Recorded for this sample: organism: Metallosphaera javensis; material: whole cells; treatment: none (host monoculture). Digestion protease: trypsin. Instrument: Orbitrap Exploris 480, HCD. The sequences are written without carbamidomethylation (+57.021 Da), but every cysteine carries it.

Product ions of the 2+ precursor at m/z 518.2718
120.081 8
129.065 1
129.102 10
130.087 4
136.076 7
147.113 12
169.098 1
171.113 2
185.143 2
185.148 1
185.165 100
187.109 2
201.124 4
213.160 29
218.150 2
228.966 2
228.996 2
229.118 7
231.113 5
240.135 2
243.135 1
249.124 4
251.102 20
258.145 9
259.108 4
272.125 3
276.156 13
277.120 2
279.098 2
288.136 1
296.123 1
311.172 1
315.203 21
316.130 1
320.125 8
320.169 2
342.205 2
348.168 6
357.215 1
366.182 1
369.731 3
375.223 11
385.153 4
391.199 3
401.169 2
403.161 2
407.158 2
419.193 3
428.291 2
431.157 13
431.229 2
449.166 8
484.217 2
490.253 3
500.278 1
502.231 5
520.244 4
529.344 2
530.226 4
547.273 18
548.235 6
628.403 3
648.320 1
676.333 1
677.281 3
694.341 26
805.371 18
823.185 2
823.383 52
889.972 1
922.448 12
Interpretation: LVEFGDVEK
Assignment confidence: confident
Alternatives: none in contention
Mods: none
Calculated mass: 1034.5284 Da
Precursor error: +0.6 ppm
Measured neutral mass: 1034.529 Da
Order not fixed by the main ion series: none
Identified fragments:
185.165: a(2)
823.383: y(7)
213.160: b(2)
694.341: y(6)
547.273: y(5)
805.371: y(7)-H2O
276.156: y(2)
922.448: y(8)
147.113: y(1)
375.223: y(3)
129.102: y(1)-H2O
258.145: y(2)-H2O
120.081: imm F
449.166: int(EFGD)
320.125: int(FGD)
229.118: int(VE)
249.124: int(EF-CO)
259.108: int(EF-H2O)
130.087: y(1)-NH3
201.124: int(VE-CO)
490.253: y(4)
419.193: int(FGDV)
272.125: int(GDV)
342.205: b(3)
401.169: int(GDVE)
277.120: int(EF)
676.333: y(6)-H2O
357.215: y(3)-H2O